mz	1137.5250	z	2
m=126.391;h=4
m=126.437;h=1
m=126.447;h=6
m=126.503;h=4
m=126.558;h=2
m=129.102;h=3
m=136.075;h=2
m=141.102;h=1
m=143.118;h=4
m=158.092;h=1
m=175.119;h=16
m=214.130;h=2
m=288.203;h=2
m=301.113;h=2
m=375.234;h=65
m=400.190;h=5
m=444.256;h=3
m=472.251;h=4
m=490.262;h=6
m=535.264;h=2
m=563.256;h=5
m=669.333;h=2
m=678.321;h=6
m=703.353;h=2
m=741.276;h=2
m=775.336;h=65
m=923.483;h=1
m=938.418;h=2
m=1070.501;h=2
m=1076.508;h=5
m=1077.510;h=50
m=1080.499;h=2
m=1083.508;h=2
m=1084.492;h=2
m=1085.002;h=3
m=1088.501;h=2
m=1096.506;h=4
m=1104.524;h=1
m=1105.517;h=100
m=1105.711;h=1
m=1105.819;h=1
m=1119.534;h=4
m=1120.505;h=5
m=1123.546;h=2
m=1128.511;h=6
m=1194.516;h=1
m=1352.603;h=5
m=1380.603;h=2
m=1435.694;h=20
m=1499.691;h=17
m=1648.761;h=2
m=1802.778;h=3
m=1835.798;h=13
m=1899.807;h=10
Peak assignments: y1 175.119, y2 288.203, y3 375.234, y4 490.262, y12 1499.691, b1 214.130, b3 400.190, b4 563.256, b6 775.336, b9 1194.516, b10 1380.603, b15 1899.807, y1-NH3 158.092, y4-H2O 472.251, y12-CH4SO 1435.694, b15-CH4SO 1835.798, a4 535.264, a10 1352.603, precursor-CH4SO²⁺ 1105.517, precursor-H2O²⁺ 1128.511, Y immonium 136.075
Ranking:
1. [Carbamidomethyl]-RGEYPDYQQWM[Oxidation]GLSDSIR	medium
Precursor neutral mass: 2273.035 Da

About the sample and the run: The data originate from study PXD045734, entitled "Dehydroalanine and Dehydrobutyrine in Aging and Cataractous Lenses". The sample was prepared from Homo sapiens. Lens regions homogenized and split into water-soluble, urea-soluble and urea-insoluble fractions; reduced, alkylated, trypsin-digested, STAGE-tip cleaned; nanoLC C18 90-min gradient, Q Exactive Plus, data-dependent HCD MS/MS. Sample details: material: lens fiber cells; extract: urea-insoluble fraction; lens region: inner nucleus. Digest: trypsin. Which fragmentation method? HCD.